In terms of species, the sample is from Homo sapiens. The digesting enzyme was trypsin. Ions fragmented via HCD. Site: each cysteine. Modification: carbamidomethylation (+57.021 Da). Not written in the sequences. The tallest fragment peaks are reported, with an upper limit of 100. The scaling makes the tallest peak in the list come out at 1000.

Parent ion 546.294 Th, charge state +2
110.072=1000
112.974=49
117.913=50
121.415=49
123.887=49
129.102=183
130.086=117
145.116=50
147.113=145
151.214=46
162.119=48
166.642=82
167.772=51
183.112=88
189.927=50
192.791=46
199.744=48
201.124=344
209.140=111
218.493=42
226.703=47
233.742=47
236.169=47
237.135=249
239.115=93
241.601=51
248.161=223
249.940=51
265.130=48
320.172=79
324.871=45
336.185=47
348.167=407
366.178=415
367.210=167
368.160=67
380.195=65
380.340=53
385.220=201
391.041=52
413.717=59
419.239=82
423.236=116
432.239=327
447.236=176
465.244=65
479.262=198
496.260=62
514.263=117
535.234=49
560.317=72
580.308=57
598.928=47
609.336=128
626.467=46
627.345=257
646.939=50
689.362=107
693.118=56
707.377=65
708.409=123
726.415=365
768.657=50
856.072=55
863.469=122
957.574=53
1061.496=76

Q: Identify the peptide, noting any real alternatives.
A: EVHVLEHTK [99%]

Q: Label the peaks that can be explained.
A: 110.072 = imm H, 129.102 = y1-H2O, 130.086 = y1-NH3, 147.113 = y1, 201.124 = a2, 209.140 = VH-CO internal, 237.135 = VH internal, 239.115 = HT internal, 248.161 = y2, 348.167 = b3-H2O, 366.178 = b3, 367.210 = y3-H2O, 368.160 = EHT internal, 380.195 = LEH internal, 385.220 = y3, 413.717 = b7-H2O²⁺, 423.236 = y7-H2O²⁺, 432.239 = y7²⁺, 447.236 = b4-H2O, 465.244 = b4, 479.262 = HVLE internal, 496.260 = y4-H2O, 514.263 = y4, 560.317 = b5-H2O, 609.336 = y5-H2O, 627.345 = y5, 689.362 = b6-H2O, 707.377 = b6, 708.409 = y6-H2O, 726.415 = y6, 863.469 = y7

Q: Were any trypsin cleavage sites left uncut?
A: No, none.